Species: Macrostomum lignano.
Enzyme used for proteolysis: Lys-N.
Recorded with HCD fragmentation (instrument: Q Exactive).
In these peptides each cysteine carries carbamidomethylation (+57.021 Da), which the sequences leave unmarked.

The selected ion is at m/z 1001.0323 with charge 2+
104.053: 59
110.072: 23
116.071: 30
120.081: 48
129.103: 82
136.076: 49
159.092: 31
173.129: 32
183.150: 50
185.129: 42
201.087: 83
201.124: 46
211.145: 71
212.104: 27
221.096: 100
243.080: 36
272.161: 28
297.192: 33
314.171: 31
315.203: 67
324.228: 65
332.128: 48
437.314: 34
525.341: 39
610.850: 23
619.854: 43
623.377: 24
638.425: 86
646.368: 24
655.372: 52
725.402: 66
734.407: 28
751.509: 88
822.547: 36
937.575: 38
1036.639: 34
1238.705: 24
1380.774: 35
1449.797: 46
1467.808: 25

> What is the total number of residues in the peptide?
20 residues in total.

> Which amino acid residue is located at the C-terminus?
Alanine, A.

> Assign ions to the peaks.
Imm-M (104.053) | int(SL-CO) (173.129) | int(PI-CO) (183.150) | int(IA) (185.129) | int(AE) (201.087) | int(SL) (201.124) | int(PI) (211.145) | y2 (221.096) | int(ASL) (272.161) | b3-H2O (297.192) | int(LAE) (314.171) | b3 (315.203) | int(PII) (324.228) | y3-H2O (332.128) | int(PIII) (437.314) | b5 (525.341) | b12-H2O²⁺ (610.850) | b12²⁺ (619.854) | int(PIIIAD) (623.377) | b6 (638.425) | b13-H2O²⁺ (646.368) | b13²⁺ (655.372) | b15-H2O²⁺ (725.402) | b15²⁺ (734.407) | b7 (751.509) | b8 (822.547) | b9 (937.575) | b10 (1036.639) | b12 (1238.705) | b14 (1380.774) | b15-H2O (1449.797) | b15 (1467.808)

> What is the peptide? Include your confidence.
1) KSVPIIIADVSDAASLAEMA (confidence 0.99)